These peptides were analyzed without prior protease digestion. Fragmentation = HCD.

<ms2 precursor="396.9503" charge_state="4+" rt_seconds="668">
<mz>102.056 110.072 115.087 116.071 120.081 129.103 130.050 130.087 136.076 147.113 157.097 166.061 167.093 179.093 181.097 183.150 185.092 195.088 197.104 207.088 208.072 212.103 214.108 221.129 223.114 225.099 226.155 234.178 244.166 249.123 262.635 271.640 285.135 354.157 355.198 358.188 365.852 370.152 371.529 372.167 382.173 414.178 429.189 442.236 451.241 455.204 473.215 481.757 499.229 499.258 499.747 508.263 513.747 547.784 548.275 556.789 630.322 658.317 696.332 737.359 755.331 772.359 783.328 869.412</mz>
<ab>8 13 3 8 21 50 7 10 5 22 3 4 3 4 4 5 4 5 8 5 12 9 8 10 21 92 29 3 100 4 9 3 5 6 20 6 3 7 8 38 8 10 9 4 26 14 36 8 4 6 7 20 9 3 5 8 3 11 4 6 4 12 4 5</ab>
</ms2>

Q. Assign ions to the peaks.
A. y1 147.113 | y2 244.166 | y8^2 451.241 | y9^2 508.263 | y10^2 556.789 | y10^3 371.529 | b2 225.099 | b3 372.167 | b4 473.215 | y1-H2O 129.103 | y1-NH3 130.087 | y2-H2O 226.155 | y3-H2O 355.198 | y8-H2O^2 442.236 | y9-H2O^2 499.258 | y9-NH3^2 499.747 | y10-H2O^2 547.784 | y10-NH3^2 548.275 | b2-H2O 207.088 | b3-H2O 354.157 | b4-H2O 455.204 | b9-NH3^2 499.229 | a2 197.104 | internal-SP-CO 157.097 | internal-SP 185.092 | internal-PN 212.103 | internal-FT-CO 221.129 | internal-FT 249.123 | internal-HF 285.135 | Imm-E 102.056 | Imm-H 110.072 | Imm-F 120.081

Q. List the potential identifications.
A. SHFTPNSRSPTEPK - 0.99

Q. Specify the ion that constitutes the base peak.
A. At m/z 244.166 the ion is y2, which denotes the last 2 residues (PK), charge 1+.